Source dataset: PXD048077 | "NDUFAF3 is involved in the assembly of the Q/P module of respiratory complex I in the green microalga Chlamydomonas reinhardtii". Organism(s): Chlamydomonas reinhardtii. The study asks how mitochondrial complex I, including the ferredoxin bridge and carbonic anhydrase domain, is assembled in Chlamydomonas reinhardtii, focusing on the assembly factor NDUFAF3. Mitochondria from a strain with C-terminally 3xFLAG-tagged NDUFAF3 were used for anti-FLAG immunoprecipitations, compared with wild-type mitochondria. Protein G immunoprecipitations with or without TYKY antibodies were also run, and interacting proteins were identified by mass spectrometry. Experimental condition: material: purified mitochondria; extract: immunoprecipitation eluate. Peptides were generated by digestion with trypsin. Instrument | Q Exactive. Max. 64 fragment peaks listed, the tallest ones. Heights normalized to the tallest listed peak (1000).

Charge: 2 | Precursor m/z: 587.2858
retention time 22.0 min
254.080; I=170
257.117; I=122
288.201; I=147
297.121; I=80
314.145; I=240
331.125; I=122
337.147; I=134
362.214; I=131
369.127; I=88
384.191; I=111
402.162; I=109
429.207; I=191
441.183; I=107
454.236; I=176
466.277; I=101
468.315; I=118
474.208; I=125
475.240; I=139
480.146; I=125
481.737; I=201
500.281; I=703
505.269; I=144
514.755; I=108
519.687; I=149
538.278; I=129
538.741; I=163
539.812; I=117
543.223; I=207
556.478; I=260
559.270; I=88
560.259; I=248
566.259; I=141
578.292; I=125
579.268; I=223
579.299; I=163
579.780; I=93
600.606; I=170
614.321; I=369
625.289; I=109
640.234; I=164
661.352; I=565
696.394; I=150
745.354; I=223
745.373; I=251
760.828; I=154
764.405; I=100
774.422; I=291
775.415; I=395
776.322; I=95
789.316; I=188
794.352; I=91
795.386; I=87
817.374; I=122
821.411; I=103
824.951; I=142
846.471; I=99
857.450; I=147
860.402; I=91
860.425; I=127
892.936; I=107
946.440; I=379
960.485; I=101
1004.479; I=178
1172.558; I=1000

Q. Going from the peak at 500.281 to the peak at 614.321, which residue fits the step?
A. The step is 114.040; asparagine (N) has residue mass 114.043 and matches it.

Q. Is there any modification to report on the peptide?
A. No, nothing to report.

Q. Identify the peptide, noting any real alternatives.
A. GLGSNMNPDIR
Certainty: very strong

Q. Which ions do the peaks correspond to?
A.
500.281: y4
946.440: y8
614.321: y5
745.373: y6
560.259: b6
543.223: b6-NH3
429.207: b5
288.201: y2
578.292: p-H2O(2+)

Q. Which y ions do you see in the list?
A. y2, y4, y5, y6 and y8.

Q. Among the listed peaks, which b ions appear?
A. b5 and b6.

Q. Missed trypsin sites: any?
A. There are none.